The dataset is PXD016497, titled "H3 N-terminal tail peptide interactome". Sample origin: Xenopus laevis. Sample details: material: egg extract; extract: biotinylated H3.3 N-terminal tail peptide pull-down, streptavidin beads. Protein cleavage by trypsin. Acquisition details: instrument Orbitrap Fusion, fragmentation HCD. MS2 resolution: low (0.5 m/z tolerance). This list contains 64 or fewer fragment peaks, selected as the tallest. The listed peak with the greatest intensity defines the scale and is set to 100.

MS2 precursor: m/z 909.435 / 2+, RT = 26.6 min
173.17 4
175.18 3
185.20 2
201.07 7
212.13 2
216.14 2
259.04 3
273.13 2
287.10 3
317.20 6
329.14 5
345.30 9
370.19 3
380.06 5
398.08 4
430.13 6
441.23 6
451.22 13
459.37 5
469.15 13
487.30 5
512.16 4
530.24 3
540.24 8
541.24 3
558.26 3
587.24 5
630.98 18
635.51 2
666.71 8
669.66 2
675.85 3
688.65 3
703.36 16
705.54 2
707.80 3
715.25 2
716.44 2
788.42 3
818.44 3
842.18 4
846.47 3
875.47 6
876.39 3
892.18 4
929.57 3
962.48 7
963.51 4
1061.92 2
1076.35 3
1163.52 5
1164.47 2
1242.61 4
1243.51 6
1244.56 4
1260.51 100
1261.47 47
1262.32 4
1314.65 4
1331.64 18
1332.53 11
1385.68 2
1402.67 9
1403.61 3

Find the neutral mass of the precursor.
(m/z − 1.00728) × 2 = 1816.855 Da.

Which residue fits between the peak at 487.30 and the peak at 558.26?
Subtraction gives 70.96, which matches the residue mass of alanine (A) (71.04).

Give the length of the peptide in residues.
Peptide length = 20 residues.

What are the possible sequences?
#1 SLAGSAAPSNSGDGSELAAR (prob. 0.99)

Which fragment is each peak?
y(1)+ at 175.18; y(3)+ at 317.20; y(4)+ at 430.13; y(7)+ at 703.36; y(8)+ at 818.44; y(9)+ at 875.47; y(10)+ at 962.48; y(12)+ at 1163.52; y(13)+ at 1260.51; y(13)++ at 630.98; y(14)+ at 1331.64; y(14)++ at 666.71; y(15)+ at 1402.67; b(2)+ at 201.07; b(4)+ at 329.14; b(6)+ at 487.30; b(7)+ at 558.26; y(13)-NH3+ at 1243.51; y(14)-NH3+ at 1314.65; y(15)-NH3+ at 1385.68; b(6)-H2O+ at 469.15; b(7)-H2O+ at 540.24; a(2)+ at 173.17; a(6)+ at 459.37; y(9)+ iso1 at 876.39; y(10)+ iso1 at 963.51; y(12)+ iso1 at 1164.47; y(13)-NH3+ iso1 at 1244.56; y(13)+ iso1 at 1261.47; y(14)+ iso1 at 1332.53; y(15)+ iso1 at 1403.61

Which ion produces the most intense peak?
m/z 1260.51 is labelled y(13)+, which refers to the last 13 residues (PSNSGDGSELAAR), charge 1+.